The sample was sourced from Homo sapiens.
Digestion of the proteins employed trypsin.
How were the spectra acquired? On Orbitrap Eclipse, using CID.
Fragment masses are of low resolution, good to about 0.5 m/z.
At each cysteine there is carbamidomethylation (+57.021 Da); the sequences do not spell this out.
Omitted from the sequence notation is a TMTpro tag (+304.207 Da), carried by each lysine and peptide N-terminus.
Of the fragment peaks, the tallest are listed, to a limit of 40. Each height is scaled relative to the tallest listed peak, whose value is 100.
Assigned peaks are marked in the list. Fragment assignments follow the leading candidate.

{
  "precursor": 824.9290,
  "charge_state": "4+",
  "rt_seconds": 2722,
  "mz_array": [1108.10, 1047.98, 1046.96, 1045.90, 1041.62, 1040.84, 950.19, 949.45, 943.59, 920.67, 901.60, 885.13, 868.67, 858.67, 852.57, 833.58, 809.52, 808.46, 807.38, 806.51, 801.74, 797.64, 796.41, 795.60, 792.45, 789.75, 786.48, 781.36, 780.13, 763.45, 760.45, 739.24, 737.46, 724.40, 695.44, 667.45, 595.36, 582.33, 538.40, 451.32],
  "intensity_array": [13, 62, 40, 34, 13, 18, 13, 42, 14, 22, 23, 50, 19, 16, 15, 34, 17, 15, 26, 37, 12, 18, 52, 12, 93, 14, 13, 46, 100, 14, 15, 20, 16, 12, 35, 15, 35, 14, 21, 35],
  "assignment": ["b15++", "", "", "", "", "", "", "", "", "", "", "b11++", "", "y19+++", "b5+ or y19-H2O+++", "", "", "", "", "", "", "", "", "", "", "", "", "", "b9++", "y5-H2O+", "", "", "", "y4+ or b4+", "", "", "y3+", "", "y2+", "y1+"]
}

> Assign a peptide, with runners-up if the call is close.
#1 ACTSQGCGKPITEESSTLGEGSK - 0.99

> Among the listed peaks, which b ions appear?
b9, b11 and b15.

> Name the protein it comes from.
Neural cell adhesion molecule L1-like protein (CHL1, O00533), residues 995 to 1017.